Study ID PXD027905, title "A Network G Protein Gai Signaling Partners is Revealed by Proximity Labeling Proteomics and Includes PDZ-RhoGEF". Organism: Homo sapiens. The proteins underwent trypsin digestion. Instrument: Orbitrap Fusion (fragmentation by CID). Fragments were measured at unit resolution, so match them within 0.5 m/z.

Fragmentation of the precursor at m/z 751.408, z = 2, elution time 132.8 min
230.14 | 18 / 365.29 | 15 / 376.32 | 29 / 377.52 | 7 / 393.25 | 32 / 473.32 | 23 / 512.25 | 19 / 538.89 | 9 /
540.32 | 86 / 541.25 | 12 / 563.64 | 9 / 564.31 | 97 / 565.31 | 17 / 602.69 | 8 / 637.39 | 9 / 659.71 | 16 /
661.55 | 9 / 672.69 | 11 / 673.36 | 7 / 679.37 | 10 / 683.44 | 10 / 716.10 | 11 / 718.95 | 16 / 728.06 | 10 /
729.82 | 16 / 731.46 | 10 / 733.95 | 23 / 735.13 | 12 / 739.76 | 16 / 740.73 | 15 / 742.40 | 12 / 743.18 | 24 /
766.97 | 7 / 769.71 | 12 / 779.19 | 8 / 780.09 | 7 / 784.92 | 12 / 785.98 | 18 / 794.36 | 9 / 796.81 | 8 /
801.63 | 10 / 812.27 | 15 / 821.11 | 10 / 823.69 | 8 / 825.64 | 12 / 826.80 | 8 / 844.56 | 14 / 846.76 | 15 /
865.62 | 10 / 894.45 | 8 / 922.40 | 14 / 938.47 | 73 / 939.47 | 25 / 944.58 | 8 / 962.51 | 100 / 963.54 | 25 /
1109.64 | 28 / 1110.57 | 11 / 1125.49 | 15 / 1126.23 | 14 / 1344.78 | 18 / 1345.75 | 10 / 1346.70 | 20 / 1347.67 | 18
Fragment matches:
* 376.32 = y1+
* 564.31 = y3+
* 679.37 = y4+
* 865.62 = y5+
* 962.51 = y6+
* 1109.64 = y7+
* 393.25 = b1+
* 540.32 = b2+
* 637.39 = b3+
* 938.47 = b5+
* 944.58 = y6-H2O+
* 365.29 = a1+
* 512.25 = a2+
* 742.40 = precursor-H2O++
* 541.25 = b2+ isotope
* 565.31 = y3+ isotope
* 939.47 = b5+ isotope
* 963.54 = y6+ isotope
* 1110.57 = y7+ isotope
Candidate: (tmt)-YFPWDSTK(tmt) 99%
Mods: a TMT 6/10/11-plex tag on the N-terminus and a TMT 6/10/11-plex tag on K8
Chemical formula: C67[13C]8H106N12[15N]2O18
Bonds covered: 6 of 7
Source protein: TBC1 domain family member 15 (TBC1D15, Q8TC07)
Location: 362-369
Observed mass: 1500.801 Da
Termini: one end was not made by the enzyme